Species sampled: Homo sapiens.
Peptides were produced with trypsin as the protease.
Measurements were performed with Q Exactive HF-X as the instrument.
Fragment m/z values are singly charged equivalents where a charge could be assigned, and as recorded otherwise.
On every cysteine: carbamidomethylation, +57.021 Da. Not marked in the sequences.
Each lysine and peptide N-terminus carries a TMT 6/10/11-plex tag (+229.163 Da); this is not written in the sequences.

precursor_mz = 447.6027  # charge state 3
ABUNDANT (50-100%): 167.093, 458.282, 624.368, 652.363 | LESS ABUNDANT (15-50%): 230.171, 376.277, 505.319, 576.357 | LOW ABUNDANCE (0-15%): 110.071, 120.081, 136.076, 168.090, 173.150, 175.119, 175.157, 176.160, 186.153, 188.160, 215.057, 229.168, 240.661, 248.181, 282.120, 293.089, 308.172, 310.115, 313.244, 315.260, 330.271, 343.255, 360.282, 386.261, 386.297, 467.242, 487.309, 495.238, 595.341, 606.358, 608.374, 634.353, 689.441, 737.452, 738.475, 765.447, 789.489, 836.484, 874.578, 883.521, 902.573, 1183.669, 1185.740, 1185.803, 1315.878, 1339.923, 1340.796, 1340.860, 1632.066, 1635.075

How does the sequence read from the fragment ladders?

The neutral mass of the precursor (m/z 447.6027, 3+) is 1339.786 Da.

Reading the y ions from the C-terminus, with water plus a proton (19.018) as the start:
y1 376.277: +357.259 = K(+229.16)
y2 505.319: +129.042 = E
y3 576.357: +71.038 = A
y4 689.441: +113.084 = L/I
The whole peptide (MH+) lies 651.35 above the last y ion, matching residues left unassigned

With a proton (1.007) as the starting point, the b ladder from the N-terminus reads:
b1 343.255: +342.248 = L/I with the terminal +229.16
b? 652.363: +309.108 = residues left unassigned
b? 765.447: +113.084 = L/I
b? 836.484: +71.037 = A
From the final b ion to the full peptide (MH+, water subtracted): 486.30 = possibly E + K(+229.16)

Putting the steps together: L<309.108>LAEK. This is not a full sequence. L stands for leucine or isoleucine, which have the same mass.

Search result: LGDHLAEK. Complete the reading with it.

- GDH: calculated 309.107, observed 309.108
Whole peptide: calculated 1339.787 Da, measured 1339.786.

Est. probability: 85%
Also possible: LDGHLAEK, probability 10%
Ion assignments for the leading candidate: {"imm H": 110.071, "whole tag": 230.171, "int. GDH": 310.115, "a1": 315.260, "b1": 343.255, "y1": 376.277, "a3": 487.309, "y2": 505.319, "y3": 576.357, "a4": 624.368, "b4-H2O": 634.353, "b4": 652.363, "y4": 689.441, "a5": 737.452, "b5": 765.447, "b6": 836.484, "precursor": 1340.796}